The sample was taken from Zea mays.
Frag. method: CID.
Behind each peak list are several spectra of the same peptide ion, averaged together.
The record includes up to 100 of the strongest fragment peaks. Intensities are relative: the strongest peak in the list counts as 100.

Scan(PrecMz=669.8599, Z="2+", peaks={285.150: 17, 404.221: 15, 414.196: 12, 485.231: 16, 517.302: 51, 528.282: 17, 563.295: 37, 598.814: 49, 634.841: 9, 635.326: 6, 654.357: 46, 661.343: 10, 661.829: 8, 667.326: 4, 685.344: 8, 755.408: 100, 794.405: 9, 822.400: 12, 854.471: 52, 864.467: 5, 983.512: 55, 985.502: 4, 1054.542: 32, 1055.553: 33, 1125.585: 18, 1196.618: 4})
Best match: AAAAAEVTHLTQR
Certainty: high
Chemical formula: C56H95N19O19; Theoretical neutral mass: 1337.7052 Da; Share of listed intensity explained: 90%; Residues the ladder does not order: T11-R13
Peaks accounted for: b4 285.15, y3 404.22, b6 485.23, y4 517.30, y10 2+ 563.30, y11 2+ 598.81, y5 654.36, prec-NH3 2+ 661.34, b8-H2O 667.33, b8 685.34, y6 755.41, a9 794.41, b9 822.40, y7 854.47, y8 983.51, y9 1054.54, y9 isotope 1055.55, y10 1125.59, y11 1196.62